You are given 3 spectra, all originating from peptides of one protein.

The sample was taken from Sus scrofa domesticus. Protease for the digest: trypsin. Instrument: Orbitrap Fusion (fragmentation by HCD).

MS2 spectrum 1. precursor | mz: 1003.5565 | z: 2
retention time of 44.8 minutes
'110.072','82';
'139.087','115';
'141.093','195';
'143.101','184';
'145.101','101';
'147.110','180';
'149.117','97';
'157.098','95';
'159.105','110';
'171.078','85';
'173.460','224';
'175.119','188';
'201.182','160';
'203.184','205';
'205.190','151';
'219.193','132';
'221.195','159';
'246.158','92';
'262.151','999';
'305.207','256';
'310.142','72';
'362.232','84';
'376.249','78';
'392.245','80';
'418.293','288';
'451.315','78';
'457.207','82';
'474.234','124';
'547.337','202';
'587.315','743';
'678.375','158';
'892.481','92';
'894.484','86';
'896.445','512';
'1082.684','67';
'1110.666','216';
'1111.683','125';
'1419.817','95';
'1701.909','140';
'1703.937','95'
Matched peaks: {"y1": 175.119, "y2": 262.151, "y4": 474.234, "y5": 587.315, "y8": 896.445, "b1": 418.293, "b2": 547.337, "b3": 678.375, "b4": 1110.666, "b7": 1419.817, "y4-NH3": 457.207, "a4": 1082.684, "PPD internal": 310.142}
Proposed peptides:
1. (itraq8)-LEMK(itraq8)PPDIPDSR - 0.99

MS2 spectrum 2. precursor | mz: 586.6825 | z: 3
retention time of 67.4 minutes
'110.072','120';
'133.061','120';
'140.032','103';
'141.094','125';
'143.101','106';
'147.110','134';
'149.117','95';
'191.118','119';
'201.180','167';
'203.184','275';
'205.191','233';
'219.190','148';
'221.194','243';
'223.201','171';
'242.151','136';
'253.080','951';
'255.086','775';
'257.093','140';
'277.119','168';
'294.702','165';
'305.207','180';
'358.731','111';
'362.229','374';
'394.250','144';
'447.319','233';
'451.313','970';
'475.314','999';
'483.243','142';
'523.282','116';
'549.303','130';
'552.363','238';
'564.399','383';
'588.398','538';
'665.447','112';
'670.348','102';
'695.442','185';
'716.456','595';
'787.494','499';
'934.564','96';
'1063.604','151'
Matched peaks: {"y1": 451.313, "y2": 564.399, "y3": 695.442, "b1": 362.229, "b2": 475.314, "b3": 588.398, "b4": 716.456, "b5": 787.494, "b6": 934.564, "b7": 1063.604, "a2": 447.319, "LQ internal": 242.151, "FE internal": 277.119}
Proposed peptides:
1. (itraq8)-GLLQAFEMLK(itraq8) - 0.99

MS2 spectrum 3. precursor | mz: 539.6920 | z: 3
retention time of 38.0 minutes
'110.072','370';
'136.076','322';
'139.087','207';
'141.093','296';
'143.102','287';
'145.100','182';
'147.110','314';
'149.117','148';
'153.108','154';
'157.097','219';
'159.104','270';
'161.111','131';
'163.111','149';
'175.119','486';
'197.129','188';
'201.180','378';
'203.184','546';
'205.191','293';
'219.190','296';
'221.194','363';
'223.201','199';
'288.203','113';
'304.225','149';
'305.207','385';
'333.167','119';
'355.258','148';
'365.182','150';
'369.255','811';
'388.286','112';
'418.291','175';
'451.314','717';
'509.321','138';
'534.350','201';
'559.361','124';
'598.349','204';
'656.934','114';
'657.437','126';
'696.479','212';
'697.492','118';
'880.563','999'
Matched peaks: {"y1": 175.119, "y2": 288.203, "y6": 696.479, "y8": 880.563, "b1^2": 369.255, "b5^2": 559.361, "b7-NH3^2": 656.934, "b7-NH3^2+i": 657.437}
Proposed peptides:
1. (itraq8)-K(itraq8)PSPVLVLR - 0.99

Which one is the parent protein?
Titin (A0A480SN35).